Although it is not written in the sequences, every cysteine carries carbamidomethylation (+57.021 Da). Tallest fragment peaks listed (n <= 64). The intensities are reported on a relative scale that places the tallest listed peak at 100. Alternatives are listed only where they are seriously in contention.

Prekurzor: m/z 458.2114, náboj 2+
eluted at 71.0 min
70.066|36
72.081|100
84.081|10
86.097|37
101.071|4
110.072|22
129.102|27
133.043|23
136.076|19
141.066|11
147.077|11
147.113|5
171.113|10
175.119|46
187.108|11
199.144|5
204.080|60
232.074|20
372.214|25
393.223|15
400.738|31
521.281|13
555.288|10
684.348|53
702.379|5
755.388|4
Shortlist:
  CAYQFAR (prob. 99%)
Chemical formula: C40H58N12O11S
Theoretical neutral mass: 914.4069 Da
Mass error: +1.5 ppm
Intensity explained: 42%
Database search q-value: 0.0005
Source protein: ATP/GTP-binding protein of the AAA+ family (PP_1876, Q88LQ3)
Residues: 278-284
Assigned peaks: 204.080: a2, 684.348: y5, 175.119: y1, 133.043: a1, 232.074: b2, 136.076: immonium Y, 393.223: y3, 521.281: y4, 755.388: y6, 101.071: immonium Q

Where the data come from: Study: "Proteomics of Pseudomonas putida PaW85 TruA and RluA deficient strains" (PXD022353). The sample originates from Pseudomonas putida KT2440. Experimental condition: strain: PaW85 (KT2440 isogenic); material: whole cells; genotype: wild type; medium: M9 glucose + casamino acids; time: mid-log phase. Digestion protease: trypsin. Instrument = LTQ Orbitrap XL.